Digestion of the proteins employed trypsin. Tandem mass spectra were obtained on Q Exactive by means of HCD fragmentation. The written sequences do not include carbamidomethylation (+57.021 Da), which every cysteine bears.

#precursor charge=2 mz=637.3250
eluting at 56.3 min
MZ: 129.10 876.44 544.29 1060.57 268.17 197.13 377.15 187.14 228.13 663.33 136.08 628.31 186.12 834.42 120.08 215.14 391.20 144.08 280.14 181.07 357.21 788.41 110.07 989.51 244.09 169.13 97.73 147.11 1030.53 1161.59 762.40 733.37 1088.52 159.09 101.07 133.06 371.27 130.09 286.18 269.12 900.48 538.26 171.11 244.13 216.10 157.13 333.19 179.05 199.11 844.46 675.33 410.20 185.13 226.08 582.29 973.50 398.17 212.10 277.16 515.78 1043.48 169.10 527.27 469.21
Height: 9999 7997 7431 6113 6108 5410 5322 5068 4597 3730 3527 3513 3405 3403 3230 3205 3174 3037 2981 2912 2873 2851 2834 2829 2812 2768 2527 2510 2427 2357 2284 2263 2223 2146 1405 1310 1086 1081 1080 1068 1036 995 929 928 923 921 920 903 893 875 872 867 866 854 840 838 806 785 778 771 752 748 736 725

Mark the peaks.
y1	147.11
y2	333.19
y4	544.29
y5	675.33
y6	788.41
y8	973.50
y9	1088.52
b2	186.12
y1-H2O	129.10
y1-NH3	130.09
y4-NH3	527.27
b2-NH3	169.10
b4-NH3	398.17
b5-NH3	469.21
b6-NH3	582.29
prec-H2O^2+	628.31
W immonium	159.09

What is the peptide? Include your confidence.
GKDNALMPNWK (0.99)